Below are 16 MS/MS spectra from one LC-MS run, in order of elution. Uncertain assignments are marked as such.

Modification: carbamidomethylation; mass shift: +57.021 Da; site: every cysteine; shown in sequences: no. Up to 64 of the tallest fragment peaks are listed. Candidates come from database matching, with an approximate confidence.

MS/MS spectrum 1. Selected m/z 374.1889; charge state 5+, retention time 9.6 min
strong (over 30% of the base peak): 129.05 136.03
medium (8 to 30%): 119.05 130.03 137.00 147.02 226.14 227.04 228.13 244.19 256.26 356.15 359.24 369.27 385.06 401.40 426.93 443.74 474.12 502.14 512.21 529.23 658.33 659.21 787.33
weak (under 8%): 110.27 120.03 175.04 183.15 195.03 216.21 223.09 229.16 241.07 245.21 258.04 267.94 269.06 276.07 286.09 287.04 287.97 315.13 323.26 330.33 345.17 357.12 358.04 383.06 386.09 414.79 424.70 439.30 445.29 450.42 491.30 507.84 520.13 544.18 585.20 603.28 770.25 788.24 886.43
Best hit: unknown
Neutral mass: 1865.908 Da

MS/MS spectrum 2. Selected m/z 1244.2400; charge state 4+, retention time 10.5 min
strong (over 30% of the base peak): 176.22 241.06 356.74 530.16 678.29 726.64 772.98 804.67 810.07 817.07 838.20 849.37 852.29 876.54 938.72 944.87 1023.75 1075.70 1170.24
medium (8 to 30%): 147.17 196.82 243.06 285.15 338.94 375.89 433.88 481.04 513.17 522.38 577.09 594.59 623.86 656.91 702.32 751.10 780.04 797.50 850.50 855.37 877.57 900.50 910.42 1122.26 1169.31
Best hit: unassigned
Neutral mass: 4972.931 Da

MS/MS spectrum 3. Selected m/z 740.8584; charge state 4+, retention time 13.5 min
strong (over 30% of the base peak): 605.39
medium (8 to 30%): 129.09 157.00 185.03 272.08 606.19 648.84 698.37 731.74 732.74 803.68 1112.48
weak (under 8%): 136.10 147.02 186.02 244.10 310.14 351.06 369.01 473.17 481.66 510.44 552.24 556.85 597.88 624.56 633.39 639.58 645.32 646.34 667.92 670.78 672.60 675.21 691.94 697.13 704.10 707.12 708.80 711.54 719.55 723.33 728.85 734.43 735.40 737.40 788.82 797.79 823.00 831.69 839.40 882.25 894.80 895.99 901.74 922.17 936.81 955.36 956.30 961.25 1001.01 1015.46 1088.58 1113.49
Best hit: unknown
Neutral mass: 2959.404 Da

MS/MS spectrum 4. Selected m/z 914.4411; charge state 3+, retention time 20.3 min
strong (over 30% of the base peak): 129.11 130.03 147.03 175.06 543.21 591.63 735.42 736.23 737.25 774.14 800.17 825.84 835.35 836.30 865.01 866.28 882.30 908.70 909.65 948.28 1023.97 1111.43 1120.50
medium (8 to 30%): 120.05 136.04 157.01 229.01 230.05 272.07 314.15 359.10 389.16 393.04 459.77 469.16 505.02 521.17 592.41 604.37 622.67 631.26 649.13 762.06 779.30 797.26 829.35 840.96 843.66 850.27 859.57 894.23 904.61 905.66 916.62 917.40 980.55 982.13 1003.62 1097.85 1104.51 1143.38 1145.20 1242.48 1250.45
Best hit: unidentified
Neutral mass: 2740.301 Da

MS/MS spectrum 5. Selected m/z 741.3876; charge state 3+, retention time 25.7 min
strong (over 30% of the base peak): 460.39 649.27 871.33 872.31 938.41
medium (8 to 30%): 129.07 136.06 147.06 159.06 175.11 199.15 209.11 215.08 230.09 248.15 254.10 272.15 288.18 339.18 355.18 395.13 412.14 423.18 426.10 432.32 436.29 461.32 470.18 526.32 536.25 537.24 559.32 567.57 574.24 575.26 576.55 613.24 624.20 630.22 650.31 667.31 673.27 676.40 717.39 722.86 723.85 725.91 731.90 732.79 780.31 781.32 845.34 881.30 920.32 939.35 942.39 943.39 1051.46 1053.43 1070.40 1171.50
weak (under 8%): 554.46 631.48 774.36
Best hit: HADVLIMTGLTQAPTVNPDTK
Probability correct: 99%
Elemental formula: C96H160N26O32S
Monoisotopic mass: 2221.1413 Da
Intensity explained: 64%
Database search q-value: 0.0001
Species: Drosophila melanogaster
Neutral mass: 2221.141 Da
Peak labels: y1 +K 147.06, y2 +T 248.15, y4 +PD 460.39, y5 +N 574.24, y6 +V 673.27, y7 +T 774.36, y8 +P 871.33, y8(2+) 436.29, y9 +A 942.39, y10 +Q 1070.40, y11 +T 1171.50, b2 +HA 209.11, b4 +DV 423.18, b6 +LI 649.27, b7 +M 780.31, b8 +T 881.30, b9 +G 938.41, b10 +L 1051.46, b10(2+) 526.32, b13(2+) +TQA 676.40, y2-H2O 230.09, y10-NH3 1053.43, b13-H2O(2+) 667.31, a4 395.13, b5 or y10(2+) 536.25, y4 isotope 461.32, y5 isotope 575.26, b6 isotope 650.31, b7 isotope 781.32, y8 isotope 872.31, b9 isotope 939.35, y9 isotope 943.39

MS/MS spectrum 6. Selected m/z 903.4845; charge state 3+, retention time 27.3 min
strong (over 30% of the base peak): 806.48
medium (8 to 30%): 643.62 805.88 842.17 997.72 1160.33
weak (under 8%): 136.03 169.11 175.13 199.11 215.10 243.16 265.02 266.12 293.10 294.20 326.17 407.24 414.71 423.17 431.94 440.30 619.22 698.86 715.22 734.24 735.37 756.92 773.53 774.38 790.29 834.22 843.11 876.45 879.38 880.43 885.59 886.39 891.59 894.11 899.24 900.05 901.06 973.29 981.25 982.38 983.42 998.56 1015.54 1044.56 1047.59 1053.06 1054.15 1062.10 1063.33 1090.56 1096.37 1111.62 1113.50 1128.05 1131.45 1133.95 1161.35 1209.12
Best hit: none found
Neutral mass: 2707.432 Da

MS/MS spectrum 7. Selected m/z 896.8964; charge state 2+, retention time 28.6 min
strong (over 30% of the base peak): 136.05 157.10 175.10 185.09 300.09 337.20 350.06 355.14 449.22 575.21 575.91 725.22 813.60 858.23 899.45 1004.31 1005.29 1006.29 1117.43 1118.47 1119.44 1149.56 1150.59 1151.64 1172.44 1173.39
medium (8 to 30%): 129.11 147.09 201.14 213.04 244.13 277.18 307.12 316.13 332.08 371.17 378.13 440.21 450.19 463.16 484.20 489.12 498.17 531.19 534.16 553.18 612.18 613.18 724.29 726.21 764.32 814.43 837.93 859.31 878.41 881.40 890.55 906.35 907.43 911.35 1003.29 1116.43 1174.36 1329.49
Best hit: none found
Neutral mass: 1791.778 Da

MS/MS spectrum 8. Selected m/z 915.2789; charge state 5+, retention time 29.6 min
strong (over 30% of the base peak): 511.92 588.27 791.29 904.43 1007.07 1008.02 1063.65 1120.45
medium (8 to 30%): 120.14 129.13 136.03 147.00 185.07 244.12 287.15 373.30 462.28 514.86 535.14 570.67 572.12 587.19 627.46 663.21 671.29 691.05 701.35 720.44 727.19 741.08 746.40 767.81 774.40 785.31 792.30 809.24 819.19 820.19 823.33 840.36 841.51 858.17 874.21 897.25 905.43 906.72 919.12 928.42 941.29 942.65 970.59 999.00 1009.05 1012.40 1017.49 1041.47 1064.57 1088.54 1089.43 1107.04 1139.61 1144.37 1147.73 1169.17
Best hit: RVEMAPGVTVVNSTAQKDELIVEGNDIESVSGSAALIQQSTTVK via the M+1 peak
Probability correct: 90%
Elemental formula: C193H328N54O71S
Monoisotopic mass: 4570.3436 Da
Intensity explained: 39%
Neutral mass: 4571.358 Da (M+1 peak)
Peak labels: y1 +K 147.00, y5 535.14, y6 +Q 663.21, y7 +Q 791.29, y8 +I 904.43, y9 +L 1017.49, y10 +A 1088.54, b5 587.19, b8 +PGV 840.36, b9 +T 941.29, b11 +VV 1139.61, b12(2+) +N 627.46, b18(2+) 942.65, b19(2+) +E 1007.07, b20(2+) +L 1063.65, b21(2+) +I 1120.45, b8-NH3 or b23(3+) 823.33, y7 isotope 792.30, y10 isotope 1089.43

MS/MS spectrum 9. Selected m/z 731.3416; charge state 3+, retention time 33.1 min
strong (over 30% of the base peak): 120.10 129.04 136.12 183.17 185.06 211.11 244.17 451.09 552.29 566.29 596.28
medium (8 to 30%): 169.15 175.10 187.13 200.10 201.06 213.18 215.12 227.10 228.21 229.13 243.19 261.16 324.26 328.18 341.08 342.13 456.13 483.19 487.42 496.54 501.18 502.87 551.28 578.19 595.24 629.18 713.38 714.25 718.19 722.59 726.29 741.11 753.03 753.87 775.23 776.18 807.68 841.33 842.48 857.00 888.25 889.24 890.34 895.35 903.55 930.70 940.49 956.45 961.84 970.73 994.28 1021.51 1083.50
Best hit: unidentified
Neutral mass: 2191.003 Da

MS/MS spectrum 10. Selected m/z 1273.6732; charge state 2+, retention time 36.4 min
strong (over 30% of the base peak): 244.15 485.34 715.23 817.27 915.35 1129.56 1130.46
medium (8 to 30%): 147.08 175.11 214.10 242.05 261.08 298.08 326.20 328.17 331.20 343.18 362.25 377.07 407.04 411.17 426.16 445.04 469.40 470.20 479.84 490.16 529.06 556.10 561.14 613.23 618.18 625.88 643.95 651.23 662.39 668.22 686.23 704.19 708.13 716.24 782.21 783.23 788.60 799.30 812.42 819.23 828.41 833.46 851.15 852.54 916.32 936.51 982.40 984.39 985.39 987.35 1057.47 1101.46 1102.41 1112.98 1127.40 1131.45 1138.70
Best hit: WYQALSTITQVVQISLPNTNNR
Probability correct: 90%
Elemental formula: C113H180N32O35
Monoisotopic mass: 2545.3289 Da
Intensity explained: 17%
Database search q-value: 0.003
Species: Drosophila melanogaster
Neutral mass: 2545.332 Da
Peak labels: y1 +R 175.11, y5 618.18, y6 +P 715.23, y7 +L 828.41, y8 +S 915.35, b5 662.39, y6 isotope 716.24, y8 isotope 916.32

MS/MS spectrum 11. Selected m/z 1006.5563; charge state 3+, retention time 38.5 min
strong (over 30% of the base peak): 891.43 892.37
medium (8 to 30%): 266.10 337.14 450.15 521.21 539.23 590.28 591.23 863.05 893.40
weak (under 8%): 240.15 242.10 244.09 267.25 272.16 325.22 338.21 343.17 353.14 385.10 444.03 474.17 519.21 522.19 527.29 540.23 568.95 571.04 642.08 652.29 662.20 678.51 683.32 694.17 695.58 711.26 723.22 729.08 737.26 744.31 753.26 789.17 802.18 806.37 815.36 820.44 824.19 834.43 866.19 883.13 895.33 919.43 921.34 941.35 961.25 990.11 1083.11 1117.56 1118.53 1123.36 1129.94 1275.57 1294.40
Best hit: AVAAMTSSSLAGM[Oxidation]VPPAALASILPAALPVAPR
Probability correct: 90%
Elemental formula: C134H229N35O39S2
Monoisotopic mass: 3016.6453 Da
Intensity explained: 50%
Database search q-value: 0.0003
Species: Drosophila melanogaster
Neutral mass: 3016.647 Da
Peak labels: y2 +PR 272.16, y3 +A 343.17, y5 +PV 539.23, y6 +L 652.29, y7 +A 723.22, y9 +PA 891.43, y11 +IL 1117.56, b3 +AVA 242.10, b5 +AM 444.03, b10 919.43, b16(2+) 744.31, b18(2+) +AA 815.36, y5-H2O 521.21, y18(2+) or b19-H2O(2+) 863.05, y5 isotope 540.23, y9 isotope 892.37

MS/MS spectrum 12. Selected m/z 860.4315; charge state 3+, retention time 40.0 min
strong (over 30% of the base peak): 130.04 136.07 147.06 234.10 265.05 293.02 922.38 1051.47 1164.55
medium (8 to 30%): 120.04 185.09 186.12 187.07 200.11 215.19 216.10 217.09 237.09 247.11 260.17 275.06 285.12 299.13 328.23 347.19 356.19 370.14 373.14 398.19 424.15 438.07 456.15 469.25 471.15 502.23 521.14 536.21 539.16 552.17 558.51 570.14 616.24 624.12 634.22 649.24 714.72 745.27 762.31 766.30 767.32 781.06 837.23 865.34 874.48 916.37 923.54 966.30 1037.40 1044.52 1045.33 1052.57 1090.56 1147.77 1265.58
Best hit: LANVAFSNVEASGVLSHIMYELSQ
Probability correct: 90%
Elemental formula: C114H179N29O37S
Monoisotopic mass: 2578.2737 Da
Intensity explained: 37%
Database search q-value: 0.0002
Species: Drosophila melanogaster
Neutral mass: 2578.273 Da
Peak labels: y1 +Q 147.06, y2 +S 234.10, y3 +L 347.19, b2 +LA 185.09, b3 +N 299.13, b4 +V 398.19, b5 +A 469.25, b6 +F 616.24, b9 +SNV 916.37, y1-NH3 130.04, y2-NH3 217.09, b22-H2O(2+) 1164.55, immonium F 120.04, immonium Y 136.07

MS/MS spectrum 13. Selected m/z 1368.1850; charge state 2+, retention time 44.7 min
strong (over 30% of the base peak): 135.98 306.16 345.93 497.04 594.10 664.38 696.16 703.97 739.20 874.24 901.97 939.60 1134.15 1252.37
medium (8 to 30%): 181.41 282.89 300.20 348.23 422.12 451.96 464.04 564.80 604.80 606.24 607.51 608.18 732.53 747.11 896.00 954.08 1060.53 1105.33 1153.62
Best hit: no confident match
Neutral mass: 2734.355 Da

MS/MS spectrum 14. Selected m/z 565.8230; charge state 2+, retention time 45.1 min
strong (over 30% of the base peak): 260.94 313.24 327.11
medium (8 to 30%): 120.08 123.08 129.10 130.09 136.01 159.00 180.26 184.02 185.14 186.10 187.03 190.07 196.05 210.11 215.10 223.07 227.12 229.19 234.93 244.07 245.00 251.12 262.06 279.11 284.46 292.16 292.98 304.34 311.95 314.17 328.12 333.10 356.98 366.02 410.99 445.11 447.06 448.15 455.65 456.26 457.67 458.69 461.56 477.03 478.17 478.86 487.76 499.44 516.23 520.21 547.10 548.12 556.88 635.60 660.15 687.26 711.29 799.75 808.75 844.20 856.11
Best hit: no peptide assigned
Neutral mass: 1129.631 Da

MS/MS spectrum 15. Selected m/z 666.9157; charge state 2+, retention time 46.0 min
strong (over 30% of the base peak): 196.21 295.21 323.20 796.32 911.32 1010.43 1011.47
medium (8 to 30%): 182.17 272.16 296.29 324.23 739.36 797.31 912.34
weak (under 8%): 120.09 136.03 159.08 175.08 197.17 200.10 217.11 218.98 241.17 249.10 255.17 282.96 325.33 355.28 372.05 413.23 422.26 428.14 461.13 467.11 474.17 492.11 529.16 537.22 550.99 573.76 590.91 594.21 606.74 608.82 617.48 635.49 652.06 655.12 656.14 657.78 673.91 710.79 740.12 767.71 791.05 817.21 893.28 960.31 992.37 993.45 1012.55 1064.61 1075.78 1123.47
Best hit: unassigned
Neutral mass: 1331.817 Da

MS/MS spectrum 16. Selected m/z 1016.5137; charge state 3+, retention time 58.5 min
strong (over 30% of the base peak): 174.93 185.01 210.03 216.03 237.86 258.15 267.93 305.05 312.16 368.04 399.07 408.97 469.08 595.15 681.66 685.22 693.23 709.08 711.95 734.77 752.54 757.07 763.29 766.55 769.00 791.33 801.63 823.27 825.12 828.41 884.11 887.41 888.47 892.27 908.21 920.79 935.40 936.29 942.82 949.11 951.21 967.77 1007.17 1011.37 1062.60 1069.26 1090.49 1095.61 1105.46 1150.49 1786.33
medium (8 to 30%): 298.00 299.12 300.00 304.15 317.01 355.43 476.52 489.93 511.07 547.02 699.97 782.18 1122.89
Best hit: no confident match
Neutral mass: 3046.519 Da

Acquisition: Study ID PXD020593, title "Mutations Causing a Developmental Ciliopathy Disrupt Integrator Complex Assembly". The study's record names Drosophila melanogaster and Homo sapiens. The sample: strain: S2. Protein cleavage by trypsin. Acquisition was done on Orbitrap Fusion. MS2 resolution: low (0.5 m/z tolerance).